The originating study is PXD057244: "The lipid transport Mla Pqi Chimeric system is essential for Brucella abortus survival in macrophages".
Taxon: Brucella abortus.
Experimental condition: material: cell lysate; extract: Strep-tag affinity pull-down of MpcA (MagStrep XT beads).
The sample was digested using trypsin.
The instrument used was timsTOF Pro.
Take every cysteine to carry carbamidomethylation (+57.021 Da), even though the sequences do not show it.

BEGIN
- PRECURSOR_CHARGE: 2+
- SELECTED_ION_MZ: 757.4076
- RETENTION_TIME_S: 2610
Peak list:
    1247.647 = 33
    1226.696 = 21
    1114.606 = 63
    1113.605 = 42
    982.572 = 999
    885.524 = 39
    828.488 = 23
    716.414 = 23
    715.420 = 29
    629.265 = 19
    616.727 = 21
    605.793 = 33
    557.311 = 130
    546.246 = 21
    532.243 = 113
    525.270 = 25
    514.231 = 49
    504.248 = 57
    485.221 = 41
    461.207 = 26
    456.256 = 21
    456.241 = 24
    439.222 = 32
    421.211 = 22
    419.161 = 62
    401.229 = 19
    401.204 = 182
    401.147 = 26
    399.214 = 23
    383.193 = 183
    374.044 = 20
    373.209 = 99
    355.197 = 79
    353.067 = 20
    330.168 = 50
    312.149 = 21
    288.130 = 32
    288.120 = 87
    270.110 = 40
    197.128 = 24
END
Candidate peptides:
1) ADTIMPGLEQVLAR - 90%
Mods: none
Formula: C65H112N18O21S
Error: +2.4 ppm
Matched intensity: 76%
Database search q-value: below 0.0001
Organism: Brucella abortus
Neutral mass: 1512.801 Da
Order not fixed by the main ion series: A1-T3, E9-R14
Peak identities: 270.110 is b3-H2O | 288.120 is b3 | 330.168 is internal DTI | 373.209 is a4 | 383.193 is b4-H2O | 401.204 is b4 | 461.207 is internal DTIM | 504.248 is a5 | 514.231 is b5-H2O | 525.270 is internal PGLEQ | 532.243 is b5 | 557.311 is y10^2 | 715.420 is y6 | 828.488 is y7 | 885.524 is y8 | 982.572 is y9 | 1113.605 is y10 | 1226.696 is y11